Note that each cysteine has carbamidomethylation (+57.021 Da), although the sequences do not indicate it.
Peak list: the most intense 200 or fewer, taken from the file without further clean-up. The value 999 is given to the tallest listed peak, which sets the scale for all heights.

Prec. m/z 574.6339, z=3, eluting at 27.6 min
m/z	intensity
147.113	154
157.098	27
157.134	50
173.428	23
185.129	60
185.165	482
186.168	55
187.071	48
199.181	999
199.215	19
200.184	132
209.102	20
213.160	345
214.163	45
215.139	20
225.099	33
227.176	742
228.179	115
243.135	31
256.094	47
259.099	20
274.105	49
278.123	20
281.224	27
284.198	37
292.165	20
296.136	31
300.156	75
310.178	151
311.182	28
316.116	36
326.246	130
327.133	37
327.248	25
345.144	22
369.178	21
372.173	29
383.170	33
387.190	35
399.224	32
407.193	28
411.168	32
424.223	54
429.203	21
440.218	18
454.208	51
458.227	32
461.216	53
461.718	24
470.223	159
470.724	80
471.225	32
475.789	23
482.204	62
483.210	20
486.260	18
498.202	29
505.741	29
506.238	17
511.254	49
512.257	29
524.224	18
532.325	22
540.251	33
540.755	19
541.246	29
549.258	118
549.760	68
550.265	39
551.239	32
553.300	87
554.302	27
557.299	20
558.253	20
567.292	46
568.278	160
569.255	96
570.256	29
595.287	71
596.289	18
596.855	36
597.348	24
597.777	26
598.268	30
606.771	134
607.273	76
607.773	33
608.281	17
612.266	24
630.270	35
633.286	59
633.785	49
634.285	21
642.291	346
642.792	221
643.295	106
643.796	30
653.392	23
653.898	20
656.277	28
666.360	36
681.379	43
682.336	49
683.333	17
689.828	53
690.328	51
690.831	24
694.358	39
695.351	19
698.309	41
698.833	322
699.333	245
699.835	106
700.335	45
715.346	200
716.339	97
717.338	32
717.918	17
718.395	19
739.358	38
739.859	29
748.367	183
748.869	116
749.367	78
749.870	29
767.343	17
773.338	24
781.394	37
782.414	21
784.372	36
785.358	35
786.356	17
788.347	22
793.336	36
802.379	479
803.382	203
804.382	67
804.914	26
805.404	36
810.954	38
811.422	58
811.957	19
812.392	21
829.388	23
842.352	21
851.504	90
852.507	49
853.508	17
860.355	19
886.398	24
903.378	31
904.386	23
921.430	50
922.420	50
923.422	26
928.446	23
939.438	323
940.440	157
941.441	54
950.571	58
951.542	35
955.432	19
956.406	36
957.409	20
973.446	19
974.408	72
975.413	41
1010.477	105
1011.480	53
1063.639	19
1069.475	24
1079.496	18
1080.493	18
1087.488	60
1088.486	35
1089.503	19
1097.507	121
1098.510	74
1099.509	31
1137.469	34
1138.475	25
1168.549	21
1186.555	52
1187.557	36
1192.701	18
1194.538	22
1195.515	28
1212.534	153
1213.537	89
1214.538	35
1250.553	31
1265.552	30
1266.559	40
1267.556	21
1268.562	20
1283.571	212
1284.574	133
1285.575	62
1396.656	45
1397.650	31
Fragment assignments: 147.113 -> y1 | 157.134 -> internal-LA-28 | 185.129 -> internal-LA | 185.165 -> internal-LV-28 | 186.168 -> internal-LV-28 isotope | 187.071 -> internal-AD | 199.181 -> a2 | 200.184 -> a2 isotope | 209.102 -> internal-AH | 213.160 -> internal-LV | 214.163 -> internal-LV isotope | 225.099 -> internal-HS | 227.176 -> b2 | 228.179 -> b2 isotope | 256.094 -> internal-ADS-18 | 274.105 -> internal-ADS | 284.198 -> internal-VLA | 292.165 -> y2-18 | 296.136 -> internal-SAH | 300.156 -> internal-LAD | 310.178 -> y2 | 311.182 -> y2 isotope | 326.246 -> b3 | 327.248 -> b3 isotope | 345.144 -> internal-ADSA | 383.170 -> internal-SAHS | 387.190 -> internal-LADS | 399.224 -> internal-VLAD | 407.193 -> y3-17 | 411.168 -> internal-DSAH | 424.223 -> y3 | 461.216 -> y8-18(2+) | 461.718 -> y8-18(2+) isotope | 470.223 -> y8(2+) | 470.724 -> y8(2+) isotope | 471.225 -> y8(2+) 2nd isotope | 505.741 -> y9(2+) | 506.238 -> y9(2+) isotope | 511.254 -> y4 | 512.257 -> y4 isotope | 540.251 -> y10-18(2+) | 540.755 -> y10-18(2+) isotope | 549.258 -> y10(2+) | 549.760 -> y10(2+) isotope | 550.265 -> y10(2+) 2nd isotope | 568.278 -> y5 | 606.771 -> y11(2+) | 607.273 -> y11(2+) isotope | 607.773 -> y11(2+) 2nd isotope | 633.286 -> y12-18(2+) | 633.785 -> y12-18(2+) isotope | 634.285 -> y12-18(2+) 2nd isotope | 642.291 -> y12(2+) | 642.792 -> y12(2+) isotope | 643.295 -> y12(2+) 2nd isotope | 643.796 -> y12(2+) 3rd isotope | 689.828 -> y13-18(2+) | 690.328 -> y13-18(2+) isotope | 690.831 -> y13-18(2+) 2nd isotope | 698.833 -> y13(2+) | 699.333 -> y13(2+) isotope | 699.835 -> y13(2+) 2nd isotope | 700.335 -> y13(2+) 3rd isotope | 715.346 -> y6 | 739.358 -> y14-18(2+) | 739.859 -> y14-18(2+) isotope | 748.367 -> y14(2+) | 748.869 -> y14(2+) isotope | 749.367 -> y14(2+) 2nd isotope | 749.870 -> y14(2+) 3rd isotope | 784.372 -> y7-18 | 785.358 -> y7-17 | 786.356 -> y7-17 isotope | 802.379 -> y7 | 803.382 -> y7 isotope | 804.382 -> y7 2nd isotope | 804.914 -> y15(2+) | 921.430 -> y8-18 | 922.420 -> y8-17 | 923.422 -> y8-17 isotope | 939.438 -> y8 | 940.440 -> y8 isotope | 941.441 -> y8 2nd isotope | 1010.477 -> y9 | 1011.480 -> y9 isotope | 1079.496 -> y10-18 | 1080.493 -> y10-18 isotope | 1097.507 -> y10 | 1098.510 -> y10 isotope | 1099.509 -> y10 2nd isotope | 1195.515 -> y11-17 | 1212.534 -> y11 | 1213.537 -> y11 isotope | 1214.538 -> y11 2nd isotope | 1265.552 -> y12-18 | 1266.559 -> y12-18 isotope | 1267.556 -> y12-18 2nd isotope | 1268.562 -> y12-18 3rd isotope | 1283.571 -> y12 | 1284.574 -> y12 isotope | 1285.575 -> y12 2nd isotope | 1396.656 -> y13 | 1397.650 -> y13 isotope
Candidate peptides:
1. ILVLADSAHSFGSNYK: 0.99
Modified residues: none; Formula: C78H120N20O24; Monoisotopic mass: 1720.8784 Da; Precursor mass error: +0.8 ppm; Bonds covered: 15 of 15; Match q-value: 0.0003; Protein's organism: Fusobacterium nucleatum; Order not shown by the fragments: none

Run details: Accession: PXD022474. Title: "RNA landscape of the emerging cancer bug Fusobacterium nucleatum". This one is from Fusobacterium nucleatum subsp. nucleatum ATCC 23726. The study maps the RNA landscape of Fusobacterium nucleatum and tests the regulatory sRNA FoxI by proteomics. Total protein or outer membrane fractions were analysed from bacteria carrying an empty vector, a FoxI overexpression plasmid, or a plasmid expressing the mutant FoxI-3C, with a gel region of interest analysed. Sample details: strain: ATCC 23726. The sample was digested using trypsin. These are HCD spectra acquired on Orbitrap Fusion.